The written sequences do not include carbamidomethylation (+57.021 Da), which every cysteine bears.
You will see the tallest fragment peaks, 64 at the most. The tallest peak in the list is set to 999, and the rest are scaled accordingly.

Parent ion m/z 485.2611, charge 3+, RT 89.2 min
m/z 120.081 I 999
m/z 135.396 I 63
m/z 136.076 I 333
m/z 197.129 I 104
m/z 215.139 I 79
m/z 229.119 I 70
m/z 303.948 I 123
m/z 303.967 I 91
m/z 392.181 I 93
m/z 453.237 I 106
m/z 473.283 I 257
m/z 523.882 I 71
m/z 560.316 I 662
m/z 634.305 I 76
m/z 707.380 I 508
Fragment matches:
473.283 y4
560.316 y5
707.380 y6
634.305 b5
453.237 b4-H2O
215.139 a2
229.119 internal LD
392.181 internal LDY
120.081 immonium F
136.076 immonium Y
Top candidate: EILDYIFSGQIR - 90%
Mods: none
Chemical formula: C67H104N16O20
Precursor error: +0.1 ppm
Bond coverage: 4 of 11
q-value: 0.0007

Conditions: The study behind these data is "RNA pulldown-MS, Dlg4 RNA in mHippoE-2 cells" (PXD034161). The sample originates from Mus musculus. The sample: strain: mHippoE-2; material: hippocampal cell line lysate; extract: RNA pulldown, streptavidin-agarose, biotin elution. enzyme=trypsin. MS used: Q Exactive HF.